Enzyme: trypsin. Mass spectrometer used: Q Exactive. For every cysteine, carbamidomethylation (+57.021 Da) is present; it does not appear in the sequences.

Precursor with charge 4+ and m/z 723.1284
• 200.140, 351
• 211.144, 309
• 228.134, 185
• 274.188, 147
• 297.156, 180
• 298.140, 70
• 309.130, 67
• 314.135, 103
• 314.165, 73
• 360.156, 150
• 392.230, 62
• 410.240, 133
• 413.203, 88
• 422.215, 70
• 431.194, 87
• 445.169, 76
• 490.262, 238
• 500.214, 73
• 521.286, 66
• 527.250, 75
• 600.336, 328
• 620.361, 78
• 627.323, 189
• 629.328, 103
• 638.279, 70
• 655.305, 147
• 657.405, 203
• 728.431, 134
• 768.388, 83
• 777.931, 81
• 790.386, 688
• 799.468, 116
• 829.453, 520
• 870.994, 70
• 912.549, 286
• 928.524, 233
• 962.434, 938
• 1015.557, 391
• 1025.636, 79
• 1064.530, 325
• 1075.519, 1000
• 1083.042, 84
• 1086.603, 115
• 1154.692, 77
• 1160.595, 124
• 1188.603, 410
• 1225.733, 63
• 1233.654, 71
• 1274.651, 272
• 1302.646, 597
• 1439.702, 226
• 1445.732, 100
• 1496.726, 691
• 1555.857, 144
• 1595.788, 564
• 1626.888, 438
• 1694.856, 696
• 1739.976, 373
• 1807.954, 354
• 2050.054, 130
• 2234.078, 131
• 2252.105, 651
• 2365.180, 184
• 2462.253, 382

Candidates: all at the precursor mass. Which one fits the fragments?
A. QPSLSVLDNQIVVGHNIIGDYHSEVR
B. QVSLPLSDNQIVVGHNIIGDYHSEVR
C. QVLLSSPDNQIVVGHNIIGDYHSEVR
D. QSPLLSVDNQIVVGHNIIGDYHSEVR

B. b and y ions with a match: 16 for A, 20 for B, 17 for C and 16 for D.

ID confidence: 0.99
Interpreted peaks:
m/z 274.188: y2 +VR
m/z 490.262: y4 +SE
m/z 627.323: y5 +H
m/z 314.165: y5^2
m/z 790.386: y6 +Y
m/z 962.434: y8 +GD
m/z 1075.519: y9 +I
m/z 1188.603: y10 +I
m/z 1302.646: y11 +N
m/z 1439.702: y12 +H
m/z 1496.726: y13 +G
m/z 1595.788: y14 +V
m/z 1694.856: y15 +V
m/z 1807.954: y16 +I
m/z 2050.054: y18 +NQ
m/z 1083.042: y19^2 +D
m/z 2252.105: y20 +S
m/z 2365.180: y21 +L
m/z 2462.253: y22 +P
m/z 228.134: b2 +QV
m/z 297.156: b3-H2O
m/z 298.140: b3-NH3
m/z 410.240: b4-H2O
m/z 1064.530: b10-H2O
m/z 200.140: a2
m/z 211.144: internal LP
m/z 309.130: internal GHN
m/z 413.203: internal PLSD
m/z 422.215: internal GHNI
m/z 445.169: internal SDNQ
m/z 527.250: internal PLSDN
m/z 655.305: internal PLSDNQ
Probably mixed in: DPFASVGDGVVLNR (2+), giving b3 360.156, b4 431.194, y6 657.405, y8 829.453, y9 928.524, y10 1015.557, y12 1233.654